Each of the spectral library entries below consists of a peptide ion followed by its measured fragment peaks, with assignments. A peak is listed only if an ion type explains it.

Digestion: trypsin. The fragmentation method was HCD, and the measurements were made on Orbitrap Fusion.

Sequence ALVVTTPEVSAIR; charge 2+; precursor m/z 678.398
mz[157.133] = 0.61 (a2), mz[175.119] = 0.38 (y1), mz[185.128] = 0.75 (b2), mz[284.197] = 0.65 (b3), mz[771.436] = 1.00 (y7)
mz[872.483] = 0.33 (y8), mz[973.531] = 0.95 (y9), mz[1072.599] = 0.62 (y10)
Reliability: probable, 95%

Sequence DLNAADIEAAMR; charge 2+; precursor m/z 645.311
mz[175.119] = 0.20 (y1), mz[201.123] = 1.00 (a2), mz[229.118] = 0.46 (b2), mz[343.161] = 0.18 (b3), mz[414.198] = 0.10 (b4)
mz[577.275] = 0.17 (y5), mz[690.359] = 0.16 (y6), mz[805.387] = 0.32 (y7), mz[876.423] = 0.39 (y8), mz[947.458] = 0.15 (y9)
mz[1061.505] = 0.15 (y10)
Reliability: secure, 99%

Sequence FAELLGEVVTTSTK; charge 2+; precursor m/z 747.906
mz[129.102] = 0.34 (y1-H2O), mz[130.086] = 0.15 (y1-NH3), mz[147.113] = 0.22 (y1), mz[191.118] = 0.42 (a2), mz[219.113] = 0.64 (b2)
mz[300.155] = 0.15 (internal-LGE), mz[314.171] = 0.23 (internal-AEL), mz[348.155] = 0.71 (b3), mz[436.240] = 0.16 (y4), mz[461.240] = 0.22 (b4)
mz[537.288] = 0.26 (y5), mz[735.424] = 0.16 (y7), mz[921.487] = 1.00 (y9), mz[1034.572] = 0.50 (y10), mz[1147.653] = 0.17 (y11)
Reliability: secure, 99%